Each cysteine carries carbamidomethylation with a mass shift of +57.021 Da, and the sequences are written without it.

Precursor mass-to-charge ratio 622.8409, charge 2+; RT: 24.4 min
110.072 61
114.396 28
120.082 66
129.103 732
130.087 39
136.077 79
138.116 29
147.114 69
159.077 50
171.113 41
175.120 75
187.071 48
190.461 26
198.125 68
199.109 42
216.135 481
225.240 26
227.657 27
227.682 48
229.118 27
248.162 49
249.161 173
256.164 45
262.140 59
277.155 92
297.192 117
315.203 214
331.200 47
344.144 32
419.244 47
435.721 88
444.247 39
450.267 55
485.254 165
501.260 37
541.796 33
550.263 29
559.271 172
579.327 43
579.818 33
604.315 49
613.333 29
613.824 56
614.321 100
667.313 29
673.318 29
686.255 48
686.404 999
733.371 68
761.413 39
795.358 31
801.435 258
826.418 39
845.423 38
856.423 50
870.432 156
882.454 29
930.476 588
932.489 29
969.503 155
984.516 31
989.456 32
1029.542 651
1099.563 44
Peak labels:
m/z 175.120: y1 +R
m/z 419.244: y3 +IM
m/z 686.404: y6 +PAV
m/z 801.435: y7 +D
m/z 930.476: y8 +E
m/z 1029.542: y9 +V
m/z 579.327: y10^2 +K
m/z 216.135: b2 +SK
m/z 315.203: b3 +V
m/z 444.247: b4 +E
m/z 559.271: b5 +D
m/z 198.125: b2-18
m/z 199.109: b2-17
m/z 297.192: b3-18
m/z 614.321: p-17^2
m/z 171.113: internal-AV
m/z 229.118: internal-VE
m/z 344.144: internal-VED
Suggested sequence: SKVEDPAVIMR 99%
Molecular formula: C53H93N15O17S; Calculated monoisotopic mass: 1243.6595 Da; Cleavages seen: 7 of 10; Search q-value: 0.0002; Order taken from the database: P6-V8, I9-M10

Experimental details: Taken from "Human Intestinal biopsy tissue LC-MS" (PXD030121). Derived from Homo sapiens. Sample conditions: material: colon biopsy tissue; clinical group: severe ulcerative colitis; treatment: none (no infliximab history). Digested with trypsin. The spectra come from Orbitrap Exploris 480, and fragmentation was by HCD.